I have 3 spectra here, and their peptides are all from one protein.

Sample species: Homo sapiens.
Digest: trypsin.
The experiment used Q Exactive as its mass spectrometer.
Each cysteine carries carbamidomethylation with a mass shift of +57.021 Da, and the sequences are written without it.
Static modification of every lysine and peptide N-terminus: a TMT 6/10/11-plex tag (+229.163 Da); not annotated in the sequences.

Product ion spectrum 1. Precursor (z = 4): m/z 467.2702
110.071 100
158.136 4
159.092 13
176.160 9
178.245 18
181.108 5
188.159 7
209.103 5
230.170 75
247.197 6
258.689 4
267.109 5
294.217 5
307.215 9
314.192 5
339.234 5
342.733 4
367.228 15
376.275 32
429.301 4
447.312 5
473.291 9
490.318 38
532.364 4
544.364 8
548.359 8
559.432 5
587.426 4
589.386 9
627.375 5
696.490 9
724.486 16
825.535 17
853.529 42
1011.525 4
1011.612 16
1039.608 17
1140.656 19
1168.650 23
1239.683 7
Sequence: KHEWEAHNK - 99%
Ion assignments: 376.275 is y1 | 490.318 is y2 | 627.375 is y3 | 314.192 is y3^2 | 587.426 is b1 | 294.217 is b1^2 | 724.486 is b2 | 853.529 is b3 | 1039.608 is b4 | 1168.650 is b5 | 1239.683 is b6 | 473.291 is y2-17 | 559.432 is a1 | 696.490 is a2 | 825.535 is a3 | 1011.612 is a4 | 1140.656 is a5 | 181.108 is internal-AH-28 | 209.103 is internal-AH | 267.109 is internal-HE | 110.071 is imm(H) | 159.092 is imm(W) | 230.170 is whole tag

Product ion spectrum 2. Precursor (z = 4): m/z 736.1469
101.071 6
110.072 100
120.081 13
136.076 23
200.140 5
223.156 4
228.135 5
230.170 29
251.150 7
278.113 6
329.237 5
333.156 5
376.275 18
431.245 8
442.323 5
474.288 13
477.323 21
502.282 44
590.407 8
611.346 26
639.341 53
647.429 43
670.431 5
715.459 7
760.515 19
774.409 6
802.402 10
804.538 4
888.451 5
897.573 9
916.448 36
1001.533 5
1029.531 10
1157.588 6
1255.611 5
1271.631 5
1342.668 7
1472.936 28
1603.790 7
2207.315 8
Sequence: SNAHYNLQNAFNLAEQHLGLTK - 99%
Ion assignments: 376.275 is y1 | 477.323 is y2 | 590.407 is y3 | 647.429 is y4 | 760.515 is y5 | 897.573 is y6 | 431.245 is b2 | 502.282 is b3 | 639.341 is b4 | 802.402 is b5 | 916.448 is b6 | 1029.531 is b7 | 1157.588 is b8 | 1271.631 is b9 | 1342.668 is b10 | 1603.790 is b12 | 474.288 is a3 | 611.346 is a4 | 774.409 is a5 | 888.451 is a6 | 1001.533 is a7 | 200.140 is internal-NL-28 | 223.156 is internal-HL-28 | 228.135 is internal-NL | 251.150 is internal-HL | 278.113 is internal-YN | 333.156 is internal-NAF | 101.071 is imm(Q) | 110.072 is imm(H) | 120.081 is imm(F) | 136.076 is imm(Y) | 230.170 is whole tag

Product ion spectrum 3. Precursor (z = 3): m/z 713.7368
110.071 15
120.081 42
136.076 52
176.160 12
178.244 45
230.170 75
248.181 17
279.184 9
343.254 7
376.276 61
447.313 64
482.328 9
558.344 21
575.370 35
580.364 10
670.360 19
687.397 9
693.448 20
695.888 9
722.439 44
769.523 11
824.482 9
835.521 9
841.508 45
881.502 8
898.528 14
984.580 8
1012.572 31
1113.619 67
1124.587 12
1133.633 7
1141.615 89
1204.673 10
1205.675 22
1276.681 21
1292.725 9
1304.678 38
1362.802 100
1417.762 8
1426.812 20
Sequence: LRLNDGNEYLFQAK - 99%
Ion assignments: 376.276 is y1 | 447.313 is y2 | 575.370 is y3 | 722.439 is y4 | 835.521 is y5 | 343.254 is b1 | 841.508 is b5 | 898.528 is b6 | 1012.572 is b7 | 1141.615 is b8 | 1304.678 is b9 | 1417.762 is b10 | 558.344 is y3-17 | 482.328 is b2-17 | 824.482 is b5-17 | 881.502 is b6-17 | 1124.587 is b8-17 | 984.580 is a7 | 1113.619 is a8 | 1276.681 is a9 | 120.081 is imm(F) | 136.076 is imm(Y) | 230.170 is whole tag

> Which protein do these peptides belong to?
Spectrin beta chain, non-erythrocytic 1 (SPTBN1, Q01082).